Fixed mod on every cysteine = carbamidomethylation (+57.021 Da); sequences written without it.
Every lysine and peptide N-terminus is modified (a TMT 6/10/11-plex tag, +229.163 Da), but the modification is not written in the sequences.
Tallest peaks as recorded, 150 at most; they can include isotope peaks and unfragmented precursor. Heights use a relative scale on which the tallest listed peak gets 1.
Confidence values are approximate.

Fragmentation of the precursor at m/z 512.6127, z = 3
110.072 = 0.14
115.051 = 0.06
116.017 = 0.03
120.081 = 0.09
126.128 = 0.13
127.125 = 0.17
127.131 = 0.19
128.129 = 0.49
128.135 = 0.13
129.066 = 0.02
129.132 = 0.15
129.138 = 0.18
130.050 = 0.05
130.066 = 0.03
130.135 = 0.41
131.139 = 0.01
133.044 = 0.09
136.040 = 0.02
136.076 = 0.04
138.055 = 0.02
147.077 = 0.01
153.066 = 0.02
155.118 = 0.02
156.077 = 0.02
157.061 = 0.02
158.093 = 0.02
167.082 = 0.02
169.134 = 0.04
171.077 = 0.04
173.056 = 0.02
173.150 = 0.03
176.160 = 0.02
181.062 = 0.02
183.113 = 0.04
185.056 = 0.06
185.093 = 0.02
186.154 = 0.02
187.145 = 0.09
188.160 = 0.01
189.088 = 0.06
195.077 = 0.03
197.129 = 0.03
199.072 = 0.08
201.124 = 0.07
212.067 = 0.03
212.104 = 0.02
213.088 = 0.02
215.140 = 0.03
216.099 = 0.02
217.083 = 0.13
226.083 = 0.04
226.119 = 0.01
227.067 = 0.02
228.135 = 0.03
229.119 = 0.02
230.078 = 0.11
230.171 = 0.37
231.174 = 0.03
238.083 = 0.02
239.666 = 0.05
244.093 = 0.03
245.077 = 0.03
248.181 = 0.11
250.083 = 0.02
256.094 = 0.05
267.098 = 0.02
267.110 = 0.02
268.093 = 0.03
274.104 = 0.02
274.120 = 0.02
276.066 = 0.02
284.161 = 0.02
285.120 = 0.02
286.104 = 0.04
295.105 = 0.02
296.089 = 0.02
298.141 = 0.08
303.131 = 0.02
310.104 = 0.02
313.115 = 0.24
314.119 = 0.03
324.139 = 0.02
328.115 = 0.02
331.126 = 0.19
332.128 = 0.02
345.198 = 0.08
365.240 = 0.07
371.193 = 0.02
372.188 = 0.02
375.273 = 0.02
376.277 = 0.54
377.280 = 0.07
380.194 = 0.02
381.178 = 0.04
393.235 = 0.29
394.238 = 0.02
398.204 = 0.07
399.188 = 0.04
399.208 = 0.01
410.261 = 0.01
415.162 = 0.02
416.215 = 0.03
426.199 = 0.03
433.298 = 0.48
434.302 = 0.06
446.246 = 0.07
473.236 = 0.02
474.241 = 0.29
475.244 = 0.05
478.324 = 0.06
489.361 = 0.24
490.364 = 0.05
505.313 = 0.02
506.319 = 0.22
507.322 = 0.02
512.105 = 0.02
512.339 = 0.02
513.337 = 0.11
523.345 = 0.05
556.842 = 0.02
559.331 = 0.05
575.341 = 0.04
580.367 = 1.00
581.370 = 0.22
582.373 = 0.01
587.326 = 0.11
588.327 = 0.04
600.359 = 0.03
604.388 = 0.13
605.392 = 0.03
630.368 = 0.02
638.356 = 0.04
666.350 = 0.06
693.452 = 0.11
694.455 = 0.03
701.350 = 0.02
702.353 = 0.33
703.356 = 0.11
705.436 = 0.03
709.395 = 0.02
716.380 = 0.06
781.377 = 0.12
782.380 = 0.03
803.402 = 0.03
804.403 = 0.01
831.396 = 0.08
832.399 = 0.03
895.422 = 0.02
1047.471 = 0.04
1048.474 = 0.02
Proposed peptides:
#1 DEIN(+0.98)ETDLK, probability 0.99
Molecular formula: C60[13C]8H112N12[15N]2O25
Calculated monoisotopic mass: 1534.8132 Da
Explained intensity: 41%
Cleavages seen: 8 of 8
Organism: Mus musculus
Order not fixed by the main ion series: none
Fragment ions: 376.277: y1 | 489.361: y2 | 604.388: y3 | 705.436: y4 | 345.198: b1 | 474.241: b2 | 587.326: b3 | 702.353: b4 | 831.396: b5 | 1047.471: b7 | 446.246: a2 | 559.331: a3 | 803.402: a5 | 230.171: whole tag | 126.128: reporter ion | 127.125: reporter ion | 127.131: reporter ion | 128.129: reporter ion | 128.135: reporter ion | 129.132: reporter ion | 129.138: reporter ion | 130.135: reporter ion | 131.139: reporter ion | 231.174: whole tag M+1 | 377.280: y1 M+1 | 475.244: b2 M+1 | 490.364: y2 M+1 | 588.327: b3 M+1 | 605.392: y3 M+1 | 703.356: b4 M+1 | 804.403: a5 M+1 | 832.399: b5 M+1 | 1048.474: b7 M+1

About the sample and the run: The material is from Mus musculus. Islet proteins digested, TMT labeled, sequential TiO2 enrichment of phosphopeptides and formerly sialylated N-linked glycopeptides; LC-MS/MS on Orbitrap Fusion Lumos and Q Exactive HF.